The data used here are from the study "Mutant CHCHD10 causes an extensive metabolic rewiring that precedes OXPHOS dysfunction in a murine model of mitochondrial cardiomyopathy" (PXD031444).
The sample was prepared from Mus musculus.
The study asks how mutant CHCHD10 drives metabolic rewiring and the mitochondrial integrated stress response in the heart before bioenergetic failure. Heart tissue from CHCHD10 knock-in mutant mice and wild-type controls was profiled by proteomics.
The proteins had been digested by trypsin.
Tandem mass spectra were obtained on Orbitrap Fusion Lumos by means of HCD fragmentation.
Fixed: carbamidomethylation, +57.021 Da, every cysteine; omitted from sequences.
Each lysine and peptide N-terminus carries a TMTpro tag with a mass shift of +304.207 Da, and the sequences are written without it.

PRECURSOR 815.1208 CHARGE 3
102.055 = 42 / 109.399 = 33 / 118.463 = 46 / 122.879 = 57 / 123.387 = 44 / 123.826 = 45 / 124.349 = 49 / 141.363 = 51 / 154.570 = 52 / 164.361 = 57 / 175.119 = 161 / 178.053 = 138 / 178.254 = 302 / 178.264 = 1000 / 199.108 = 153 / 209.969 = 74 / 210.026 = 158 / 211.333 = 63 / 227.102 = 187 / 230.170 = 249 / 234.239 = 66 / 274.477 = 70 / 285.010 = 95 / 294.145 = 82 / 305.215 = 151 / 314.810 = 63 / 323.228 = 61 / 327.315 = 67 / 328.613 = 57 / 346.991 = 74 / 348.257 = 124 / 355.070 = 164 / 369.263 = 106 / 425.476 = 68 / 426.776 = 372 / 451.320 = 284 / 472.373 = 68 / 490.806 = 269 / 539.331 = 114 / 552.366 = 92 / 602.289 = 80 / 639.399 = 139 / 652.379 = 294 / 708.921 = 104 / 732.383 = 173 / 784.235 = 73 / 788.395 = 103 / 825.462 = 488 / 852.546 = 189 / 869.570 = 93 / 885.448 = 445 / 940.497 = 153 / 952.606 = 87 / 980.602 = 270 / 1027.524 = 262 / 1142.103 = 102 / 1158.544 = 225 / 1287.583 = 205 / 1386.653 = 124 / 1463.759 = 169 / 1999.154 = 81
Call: KDQPPELSN(+0.98)GESTK 0.99
Mods: deamidation on N9
Calculated mass: 2442.3424 Da
Precursor mass error: -0.7 ppm
Explained intensity: 41%
Bond coverage: 11 of 13
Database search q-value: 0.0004
Protein: Myocardial zonula adherens protein (Myzap, Q3UIJ9)
Location: 52-65
Peak assignments: 451.320: y1; 552.366: y2; 639.399: y3; 825.462: y5; 940.497: y6; 1027.524: y7; 1463.759: y11; 732.383: y11++; 369.263: b1++; 852.546: b2; 426.776: b2++; 980.602: b3; 490.806: b3++; 539.331: b4++; 652.379: b6++; 708.921: b7++; 952.606: a3; 102.055: E immonium; 305.215: intact tag